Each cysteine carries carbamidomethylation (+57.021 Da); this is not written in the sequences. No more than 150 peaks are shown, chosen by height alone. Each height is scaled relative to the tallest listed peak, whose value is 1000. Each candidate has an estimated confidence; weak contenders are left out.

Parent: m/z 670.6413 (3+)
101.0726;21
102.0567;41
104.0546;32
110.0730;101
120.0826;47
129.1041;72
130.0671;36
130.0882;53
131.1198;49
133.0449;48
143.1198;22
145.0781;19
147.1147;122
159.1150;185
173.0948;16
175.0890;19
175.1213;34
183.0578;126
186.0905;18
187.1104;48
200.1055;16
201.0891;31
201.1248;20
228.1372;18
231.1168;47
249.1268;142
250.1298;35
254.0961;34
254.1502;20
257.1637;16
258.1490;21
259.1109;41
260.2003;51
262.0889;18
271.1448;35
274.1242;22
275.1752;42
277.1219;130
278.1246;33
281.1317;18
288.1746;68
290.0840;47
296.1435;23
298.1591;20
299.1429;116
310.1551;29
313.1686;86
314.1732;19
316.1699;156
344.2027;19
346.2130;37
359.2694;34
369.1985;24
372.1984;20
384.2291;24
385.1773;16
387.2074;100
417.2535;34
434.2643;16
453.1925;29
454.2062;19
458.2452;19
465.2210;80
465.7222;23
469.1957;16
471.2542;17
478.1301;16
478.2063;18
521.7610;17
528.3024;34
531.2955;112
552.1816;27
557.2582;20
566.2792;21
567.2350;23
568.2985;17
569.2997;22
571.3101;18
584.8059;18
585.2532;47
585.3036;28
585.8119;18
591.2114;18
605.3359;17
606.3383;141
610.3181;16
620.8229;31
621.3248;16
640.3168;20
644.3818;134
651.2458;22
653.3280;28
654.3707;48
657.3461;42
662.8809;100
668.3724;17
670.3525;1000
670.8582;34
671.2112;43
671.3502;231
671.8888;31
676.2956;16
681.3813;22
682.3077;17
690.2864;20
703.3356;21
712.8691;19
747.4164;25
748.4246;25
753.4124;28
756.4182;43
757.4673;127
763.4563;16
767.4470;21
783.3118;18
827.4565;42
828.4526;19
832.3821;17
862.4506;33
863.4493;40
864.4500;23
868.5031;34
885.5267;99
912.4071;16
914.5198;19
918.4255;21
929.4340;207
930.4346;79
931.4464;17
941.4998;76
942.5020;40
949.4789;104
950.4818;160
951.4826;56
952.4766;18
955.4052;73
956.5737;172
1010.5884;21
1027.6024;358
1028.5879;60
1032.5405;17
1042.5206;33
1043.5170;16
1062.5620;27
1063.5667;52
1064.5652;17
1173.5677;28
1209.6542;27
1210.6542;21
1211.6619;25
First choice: SVCEFDVMLPENNYHR, probable
Monoisotopic mass: 2008.8771 Da
Error: +12.4 ppm
Bonds covered: 7 of 15
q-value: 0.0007
Protein match: Helicase-exonuclease AddAB subunit AddB (addB, A0AAW9K0A0)
Taxon: Carnobacterium maltaromaticum
Stretches of unproven order: S1-V2, C3-V7, N12-H15
Peak assignments: 102.0567 imm. E, 104.0546 imm. M, 110.0730 imm. H, 120.0826 imm. F, 133.0449 imm. C(cam), 159.1150 a2, 175.1213 y1, 187.1104 b2, 465.2210 y7++, 465.7222 y7++ iso1, 521.7610 y8++, 703.3356 y5, 832.3821 y6, 912.4071 y14++, 929.4340 y7, 930.4346 y7 iso1, 931.4464 y7 iso2, 1042.5206 y8, 1043.5170 y8 iso1, 1173.5677 y9
Another precursor seems to contribute: TAHGSMPSEGINAVEHMLK/3 at m/z 670.33, with 147.1147 y1, 173.0948 b2, 260.2003 y2, 310.1551 b3, 528.3024 y4, 585.2532 b6, 657.3461 y5, 682.3077 b7, 756.4182 y6, 827.4565 y7, 941.4998 y8, 955.4052 b10

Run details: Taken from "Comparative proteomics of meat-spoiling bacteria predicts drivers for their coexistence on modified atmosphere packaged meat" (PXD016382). Sample conditions: material: bacterial cells; medium: meat simulation medium; time: exponential growth phase. The protein sample was treated with trypsin for digestion. Run on Q Exactive HF-X, fragmented with HCD.